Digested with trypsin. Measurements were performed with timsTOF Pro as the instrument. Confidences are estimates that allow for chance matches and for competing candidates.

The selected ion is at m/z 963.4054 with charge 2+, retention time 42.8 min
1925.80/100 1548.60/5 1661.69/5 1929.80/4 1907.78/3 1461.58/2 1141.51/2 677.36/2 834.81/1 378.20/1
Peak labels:
* 677.36 = y5
* 1141.51 = y9
* 1461.58 = y11
* 1548.60 = y12
* 1661.69 = y13
* 378.20 = b3
* 1925.80 = parent
Putative IDs: {"TYLSC[Carbamidomethyl]C[Carbamidomethyl]SDFDKEC[Carbamidomethyl]LK": 0.90}
Chemical formula: C80H124N20O29S3 | Calculated mass: 1924.8005 Da | Precursor mass error: -2.2 ppm | Cleavages seen: 5 of 14 | Observed mass: 1924.796 Da | Order not fixed by the main ion series: T1-Y2, S7-D10, K11-K15